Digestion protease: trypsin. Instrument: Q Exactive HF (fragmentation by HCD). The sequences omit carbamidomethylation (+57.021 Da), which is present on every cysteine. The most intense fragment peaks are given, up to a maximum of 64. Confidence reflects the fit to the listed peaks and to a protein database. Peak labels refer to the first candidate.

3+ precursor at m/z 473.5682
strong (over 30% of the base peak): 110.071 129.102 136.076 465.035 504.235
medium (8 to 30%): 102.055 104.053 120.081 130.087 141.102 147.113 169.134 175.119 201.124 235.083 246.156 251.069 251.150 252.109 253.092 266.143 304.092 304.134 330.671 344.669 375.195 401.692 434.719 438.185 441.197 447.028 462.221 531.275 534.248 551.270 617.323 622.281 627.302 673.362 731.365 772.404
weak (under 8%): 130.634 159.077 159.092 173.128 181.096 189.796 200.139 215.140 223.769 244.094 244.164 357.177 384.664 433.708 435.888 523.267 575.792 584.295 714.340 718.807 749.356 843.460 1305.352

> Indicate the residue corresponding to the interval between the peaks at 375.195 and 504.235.
Difference 129.040, in line with glutamate (E) (residue mass 129.043).

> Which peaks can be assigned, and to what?
y1 (175.119), y2 (246.156), y3 (375.195), y4 (504.235), y5 (617.323), y6 (731.365), y7²⁺ (434.719), y9²⁺ (584.295), b2 (252.109), b3 (438.185), b4 (551.270), b5²⁺ (344.669), b6²⁺ (401.692), y6-NH3 (714.340), y6-H2O²⁺ (357.177), y9-NH3²⁺ (575.792), b2-NH3 (235.083), b4-NH3 (534.248), immonium E (102.055), immonium H (110.071), immonium W (159.092)

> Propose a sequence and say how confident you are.
NHWLHNIEEAR, near certain

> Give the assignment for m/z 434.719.
Assignment for m/z 434.719: y7²⁺, i.e. the last 7 residues (HNIEEAR), charge 2+.

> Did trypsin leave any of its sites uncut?
No.

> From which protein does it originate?
Uncharacterized protein (pdam_00017406, A0A3M6V513, Pocillopora damicornis), residues 3234 to 3244; it is shared, with other genes numbering 1.

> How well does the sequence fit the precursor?
Theory gives m/z 473.5690; the error is then -1.6 ppm.